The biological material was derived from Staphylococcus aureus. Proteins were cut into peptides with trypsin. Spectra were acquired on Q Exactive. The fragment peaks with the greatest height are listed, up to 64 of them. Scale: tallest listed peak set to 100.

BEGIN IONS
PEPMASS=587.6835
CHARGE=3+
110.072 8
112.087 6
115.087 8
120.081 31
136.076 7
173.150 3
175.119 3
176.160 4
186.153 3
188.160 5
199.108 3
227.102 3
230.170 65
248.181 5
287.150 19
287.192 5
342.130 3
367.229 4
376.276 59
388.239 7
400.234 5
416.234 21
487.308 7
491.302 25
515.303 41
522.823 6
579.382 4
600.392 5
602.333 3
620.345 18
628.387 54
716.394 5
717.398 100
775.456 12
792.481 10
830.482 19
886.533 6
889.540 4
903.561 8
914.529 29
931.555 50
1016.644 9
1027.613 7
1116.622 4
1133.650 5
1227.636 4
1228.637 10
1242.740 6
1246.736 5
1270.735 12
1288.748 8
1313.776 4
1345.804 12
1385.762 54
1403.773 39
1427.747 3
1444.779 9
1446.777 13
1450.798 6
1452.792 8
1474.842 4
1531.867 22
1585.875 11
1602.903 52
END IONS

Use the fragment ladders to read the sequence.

In neutral form, the 3+ precursor at m/z 587.6835 has a mass of 1760.029 Da.

From a start of water plus a proton (19.018), the y ions read from the C-terminal end:
y1 376.276: +357.258 = K(+229.16)
y2 491.302: +115.026 = D
y3 620.345: +129.043 = E
y4 717.398: +97.053 = P
y5 830.482: +113.084 = L/I
y7 1133.650: +303.168 = perhaps F + R (order unknown)
y8 1246.736: +113.086 = L/I
y9 1345.804: +99.068 = V
y10 1474.842: +129.038 = E
Remaining mass between the last y ion and MH+: 286.19 = G with the terminal +229.16

Series: b; read from: N-terminus; start: a proton (1.007):
b1 287.192: +286.185 = G with the terminal +229.16
b2 416.234: +129.042 = E
b3 515.303: +99.069 = V
b4 628.387: +113.084 = L/I
b5 775.456: +147.069 = F
b6 931.555: +156.099 = R
b ion 1270.735: +339.180 = an open gap
b ion 1385.762: +115.027 = D
From the final b ion to the full peptide (MH+, water subtracted): 357.26 = K(+229.16)

The peptide that matches is [+229.1629]-GEVIFRLPEDK[+229.1629], with a calculated mass of 1760.024 Da. The steps do not tell L from I, so the letters chosen there are not shown by the ladders.

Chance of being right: 99%
Annotation:
y1 376.276
y2 491.302
y3 620.345
y4 717.398
y5 830.482
y7 1133.650
y8 1246.736
y9 1345.804
y10 1474.842
b1 287.192
b2 416.234
b3 515.303
b4 628.387
b5 775.456
b6 931.555
b7(2+) 522.823
b9 1270.735
b10 1385.762
y3-H2O 602.333
y7-NH3 1116.622
b6-NH3 914.529
b7-NH3 1027.613
a2 388.239
a3 487.308
a4 600.392
a6 903.561
a9 1242.740
int PE-CO 199.108
int PE 227.102
int PED 342.130
imm. R-NH3 112.087
imm. F 120.081
whole tag 230.170